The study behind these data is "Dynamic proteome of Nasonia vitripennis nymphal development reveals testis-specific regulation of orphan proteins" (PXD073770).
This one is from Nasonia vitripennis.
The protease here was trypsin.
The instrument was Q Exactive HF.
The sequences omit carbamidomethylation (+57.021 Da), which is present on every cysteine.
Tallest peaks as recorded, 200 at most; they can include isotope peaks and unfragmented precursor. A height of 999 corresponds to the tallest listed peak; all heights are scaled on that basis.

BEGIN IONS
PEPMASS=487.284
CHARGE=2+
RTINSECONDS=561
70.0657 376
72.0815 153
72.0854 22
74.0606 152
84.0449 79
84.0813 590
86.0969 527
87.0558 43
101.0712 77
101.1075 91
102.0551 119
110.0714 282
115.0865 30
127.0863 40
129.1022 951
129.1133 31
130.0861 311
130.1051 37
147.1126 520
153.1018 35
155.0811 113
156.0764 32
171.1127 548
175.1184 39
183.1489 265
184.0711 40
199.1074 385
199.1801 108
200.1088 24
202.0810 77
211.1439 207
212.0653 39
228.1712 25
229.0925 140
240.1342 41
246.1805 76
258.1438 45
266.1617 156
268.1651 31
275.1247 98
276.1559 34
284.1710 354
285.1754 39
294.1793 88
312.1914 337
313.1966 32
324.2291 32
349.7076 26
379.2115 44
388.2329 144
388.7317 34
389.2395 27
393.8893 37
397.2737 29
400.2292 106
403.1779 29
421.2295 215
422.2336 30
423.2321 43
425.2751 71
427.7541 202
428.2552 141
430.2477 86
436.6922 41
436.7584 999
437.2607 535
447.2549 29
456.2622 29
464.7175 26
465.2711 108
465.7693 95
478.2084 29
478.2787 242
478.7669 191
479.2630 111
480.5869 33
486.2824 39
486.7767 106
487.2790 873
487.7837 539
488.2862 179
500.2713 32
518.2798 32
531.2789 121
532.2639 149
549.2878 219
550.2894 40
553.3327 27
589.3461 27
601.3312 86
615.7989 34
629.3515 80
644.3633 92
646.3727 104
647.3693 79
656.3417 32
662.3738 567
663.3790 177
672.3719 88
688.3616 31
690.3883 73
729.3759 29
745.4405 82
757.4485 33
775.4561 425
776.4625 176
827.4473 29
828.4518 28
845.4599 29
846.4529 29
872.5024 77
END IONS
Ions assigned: y1 +K = 147.1126; y2 +H = 284.1710; y3 +H = 421.2295; y4 +Q = 549.2878; y5 +I = 662.3738; y6 +L = 775.4561; y6^2 = 388.2329; y7 +P = 872.5024; y7^2 = 436.7584; b2 +TP = 199.1074; b3 +L = 312.1914; b4 +I = 425.2751; b5 +Q = 553.3327; b6 +H = 690.3883; b7 +H = 827.4473; y1-18 = 129.1022; y1-17 = 130.0861; y2-18 = 266.1617; y4-18 = 531.2789; y4-17 = 532.2639; b3-18 = 294.1793; a1 = 74.0606; a2 = 171.1127; parent-18^2 = 478.2787; parent-17^2 = 478.7669; parent^2 = 487.2790; int. PL-28 = 183.1489; int. PL = 211.1439; int. HH = 275.1247; int. PLI = 324.2291; int. PLIQH = 589.3461; immonium P = 70.0657; immonium Q-17 = 84.0449; immonium K-17 = 84.0813; immonium L/I = 86.0969; immonium Q = 101.0712; immonium K = 101.1075; immonium H = 110.0714; y1-18 iso1 = 130.1051; b2 iso1 = 200.1088; y2 iso1 = 285.1754; b3 iso1 = 313.1966; y6^2 iso1 = 388.7317; y3 iso1 = 422.2336; y7^2 iso1 = 437.2607; parent^2 iso1 = 487.7837; parent^2 iso2 = 488.2862; y4 iso1 = 550.2894; y5 iso1 = 663.3790; y6 iso1 = 776.4625; b7 iso1 = 828.4518
Peptide candidates:
* TPLIQHHK (0.99)
Modified residues: none; Molecular formula: C44H72N14O11; Monoisotopic mass: 972.5505 Da; Taxon: Nasonia vitripennis; Order taken from the database: none
Apparently also in the isolation window: NNVKEIEK (2+, m/z 487.27): b2 = 229.0925; y2 = 276.1559; y3 = 389.2395; y4 = 518.2798; y5 = 646.3727; y6 = 745.4405